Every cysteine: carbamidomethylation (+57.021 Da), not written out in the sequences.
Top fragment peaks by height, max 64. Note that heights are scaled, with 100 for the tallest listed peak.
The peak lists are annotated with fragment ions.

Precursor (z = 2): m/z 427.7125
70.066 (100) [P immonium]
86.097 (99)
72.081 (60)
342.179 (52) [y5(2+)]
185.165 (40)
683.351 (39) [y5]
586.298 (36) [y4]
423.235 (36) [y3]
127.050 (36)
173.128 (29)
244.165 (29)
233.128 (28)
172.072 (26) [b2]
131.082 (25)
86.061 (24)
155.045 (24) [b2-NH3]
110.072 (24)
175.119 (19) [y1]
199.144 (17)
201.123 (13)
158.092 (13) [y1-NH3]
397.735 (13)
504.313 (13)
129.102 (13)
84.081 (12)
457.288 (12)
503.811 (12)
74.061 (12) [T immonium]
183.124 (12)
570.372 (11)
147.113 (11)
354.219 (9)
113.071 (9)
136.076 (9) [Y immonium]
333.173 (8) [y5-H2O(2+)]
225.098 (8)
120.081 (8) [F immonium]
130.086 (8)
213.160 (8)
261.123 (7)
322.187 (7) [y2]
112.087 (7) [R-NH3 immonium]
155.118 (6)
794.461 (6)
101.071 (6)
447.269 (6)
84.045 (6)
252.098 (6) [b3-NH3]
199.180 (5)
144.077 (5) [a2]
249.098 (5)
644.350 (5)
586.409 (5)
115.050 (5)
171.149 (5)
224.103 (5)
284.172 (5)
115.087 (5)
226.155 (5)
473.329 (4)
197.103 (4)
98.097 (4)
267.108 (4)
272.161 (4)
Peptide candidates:
* GNPYTFR (confidence 0.98)
Precursor mass error: +2.6 ppm
Matched intensity: 37%
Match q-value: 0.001
Organism: Tepidanaerobacter acetatoxydans
Stretches of unproven order: G1-N2

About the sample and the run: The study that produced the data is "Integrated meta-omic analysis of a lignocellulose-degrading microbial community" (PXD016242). Conditions of this sample: organism: SEM1b microbial consortium (Ruminiclostridium thermocellum, Coprothermobacter proteolyticus, Methanothermobacter thermautotrophicus and others); material: cells from culture; medium: spruce cellulose medium; time: 23 h. Digestion of the proteins employed trypsin. For these measurements the instrument was Q Exactive and fragmentation was done by HCD.